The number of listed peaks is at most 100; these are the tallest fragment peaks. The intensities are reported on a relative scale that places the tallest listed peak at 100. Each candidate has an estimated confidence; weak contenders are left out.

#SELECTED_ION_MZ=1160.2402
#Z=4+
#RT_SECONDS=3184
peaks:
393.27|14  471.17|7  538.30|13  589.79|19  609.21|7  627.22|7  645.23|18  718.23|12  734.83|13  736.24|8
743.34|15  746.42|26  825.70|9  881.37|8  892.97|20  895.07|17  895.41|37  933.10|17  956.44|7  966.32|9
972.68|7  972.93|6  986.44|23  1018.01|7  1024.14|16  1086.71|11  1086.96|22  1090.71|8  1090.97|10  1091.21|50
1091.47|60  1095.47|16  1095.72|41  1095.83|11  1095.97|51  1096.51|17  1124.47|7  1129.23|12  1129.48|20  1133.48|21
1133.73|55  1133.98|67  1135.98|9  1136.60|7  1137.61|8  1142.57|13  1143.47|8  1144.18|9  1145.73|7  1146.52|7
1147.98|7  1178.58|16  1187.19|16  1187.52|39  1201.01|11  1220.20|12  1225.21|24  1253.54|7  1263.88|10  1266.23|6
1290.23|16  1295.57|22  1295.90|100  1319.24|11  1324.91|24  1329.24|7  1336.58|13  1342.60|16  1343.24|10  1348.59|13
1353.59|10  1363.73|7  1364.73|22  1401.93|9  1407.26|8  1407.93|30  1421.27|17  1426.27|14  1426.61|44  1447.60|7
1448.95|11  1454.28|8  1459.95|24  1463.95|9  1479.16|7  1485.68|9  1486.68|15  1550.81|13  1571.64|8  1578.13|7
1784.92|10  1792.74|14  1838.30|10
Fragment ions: 589.79 is y10 2+, 734.83 is y12-NH3 2+, 736.24 is b7-H2O, 743.34 is y12 2+, 746.42 is y6, 895.07 is y22 3+, 895.41 is y22 3+ isotope, 966.32 is b9, 1178.58 is y10, 1201.01 is b22-H2O 2+, 1295.57 is y33 3+, 1353.59 is y35 3+, 1485.68 is y12, 1486.68 is y12 isotope
Best match: TC(+57.02)TGC(+57.02)SSPDNGGC(+57.02)SQIC(+57.02)LPLRPGSWEC(+57.02)DC(+57.02)FPGYDLQSDRK, probability 60%
Observed mass: 4636.932 Da

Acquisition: Digestion: trypsin. Peptides were fragmented with CID and the spectra were recorded on LTQ Orbitrap.